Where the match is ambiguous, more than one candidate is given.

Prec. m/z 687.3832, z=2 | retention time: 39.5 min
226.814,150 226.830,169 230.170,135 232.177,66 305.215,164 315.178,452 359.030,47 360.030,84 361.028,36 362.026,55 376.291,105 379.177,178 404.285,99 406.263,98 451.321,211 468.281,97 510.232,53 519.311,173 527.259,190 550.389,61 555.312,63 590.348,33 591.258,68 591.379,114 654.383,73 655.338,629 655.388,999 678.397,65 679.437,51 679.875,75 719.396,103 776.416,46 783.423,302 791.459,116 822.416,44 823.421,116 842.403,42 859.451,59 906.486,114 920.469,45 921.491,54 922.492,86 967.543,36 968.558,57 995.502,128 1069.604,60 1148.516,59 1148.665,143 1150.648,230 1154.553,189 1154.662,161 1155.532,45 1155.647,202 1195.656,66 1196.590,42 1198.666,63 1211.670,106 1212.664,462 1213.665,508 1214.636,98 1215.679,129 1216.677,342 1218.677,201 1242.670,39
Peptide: [TMTpro]-VDAEGM[Oxidation]K[TMTpro]
Posterior probability: 99%
Alternatives: none
Monoisotopic mass: 1372.7517 Da | Precursor error: +0.1 ppm | Intensity explained: 25% | Bonds covered: 6 of 6 | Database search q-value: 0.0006 | Precursor neutral mass: 1372.752 Da
Annotation: 655.39 y3, 451.32 y1, 519.31 b2, 305.22 tag ion, 791.46 y5-64, 591.38 y3-64, 906.49 y6-64, 376.29 a1, 719.40 b4, 404.29 b1, 859.45 b6-64, 776.42 b5, 590.35 b3

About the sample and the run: Proteolysis: trypsin. MS/MS acquired on Orbitrap Fusion Lumos.